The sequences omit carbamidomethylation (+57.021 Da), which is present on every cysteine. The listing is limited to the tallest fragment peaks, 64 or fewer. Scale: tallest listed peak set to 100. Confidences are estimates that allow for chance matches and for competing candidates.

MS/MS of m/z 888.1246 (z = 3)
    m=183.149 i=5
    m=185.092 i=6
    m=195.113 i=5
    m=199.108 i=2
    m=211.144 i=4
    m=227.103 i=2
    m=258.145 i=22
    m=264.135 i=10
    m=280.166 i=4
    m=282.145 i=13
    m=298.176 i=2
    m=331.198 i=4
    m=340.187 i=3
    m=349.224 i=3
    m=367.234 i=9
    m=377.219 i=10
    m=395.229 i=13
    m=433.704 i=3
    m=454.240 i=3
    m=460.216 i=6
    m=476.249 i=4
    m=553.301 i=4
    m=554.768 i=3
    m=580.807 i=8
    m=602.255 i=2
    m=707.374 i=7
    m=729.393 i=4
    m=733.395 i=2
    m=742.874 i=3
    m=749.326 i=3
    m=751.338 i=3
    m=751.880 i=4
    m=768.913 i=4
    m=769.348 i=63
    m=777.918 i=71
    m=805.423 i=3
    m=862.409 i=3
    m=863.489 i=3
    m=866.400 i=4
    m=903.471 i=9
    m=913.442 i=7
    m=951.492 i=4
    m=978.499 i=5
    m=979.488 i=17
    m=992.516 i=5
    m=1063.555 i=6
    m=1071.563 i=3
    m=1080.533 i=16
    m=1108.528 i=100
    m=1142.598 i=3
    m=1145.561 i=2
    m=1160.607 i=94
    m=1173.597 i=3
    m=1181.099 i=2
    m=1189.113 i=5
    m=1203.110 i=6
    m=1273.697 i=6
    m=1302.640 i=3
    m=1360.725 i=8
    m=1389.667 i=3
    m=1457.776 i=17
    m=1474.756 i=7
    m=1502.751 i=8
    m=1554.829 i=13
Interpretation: TSDRPPDPLEPPSLPAERPGPPTPAA
ID confidence: 99%
Modifications: none
Elemental formula: C117H184N32O39
Monoisotopic mass: 2661.3398 Da
Mass error: +4.6 ppm
Intensity explained: 89%
Bond coverage: 14 of 25
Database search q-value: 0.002
Protein match: Mitochondrial antiviral-signaling protein (MAVS, Q7Z434)
Organism: Homo sapiens
Measured neutral mass: 2661.352 Da
Peptide ends: one end was not made by the enzyme
Ions assigned:
- internal PL-CO, 183.149
- internal PS, 185.092
- internal PP, 195.113
- internal PT, 199.108
- internal PL, 211.144
- internal EP, 227.103
- y3, 258.145
- internal PPS-H2O, 264.135
- internal PSL-H2O, 280.166
- internal PPS, 282.145
- internal PSL, 298.176
- internal PLE, 340.187
- internal PPSL, 395.229
- b8²⁺, 433.704
- internal PAER, 454.240
- b4, 460.216
- y6, 553.301
- b10²⁺, 554.768
- y12²⁺, 580.807
- y8, 707.374
- y15²⁺, 729.393
- b14-H2O²⁺, 742.874
- b7-H2O, 751.338
- b14²⁺, 751.880
- y16-H2O²⁺, 768.913
- b7, 769.348
- y16²⁺, 777.918
- b8, 866.400
- a9, 951.492
- b18²⁺, 978.499
- b9, 979.488
- y10, 992.516
- y11, 1063.555
- a10, 1080.533
- b10, 1108.528
- y12-H2O, 1142.598
- y12, 1160.607
- b23²⁺, 1203.110
- y13, 1273.697
- b12, 1302.640
- y14, 1360.725
- b13, 1389.667
- y15, 1457.776
- a14, 1474.756
- b14, 1502.751
- y16, 1554.829

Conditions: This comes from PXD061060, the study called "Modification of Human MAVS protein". Derived from Homo sapiens. Sample conditions: strain: HEK293; material: immunoprecipitated MAVS protein gel band; genotype: MAVS overexpression (plasmid transfection); time: 24 h after transfection; extract: MAVS immunoprecipitation, in-gel trypsin digest. The digesting enzyme was trypsin. Fragmentation was carried out by HCD, with Orbitrap Exploris 480 as the instrument.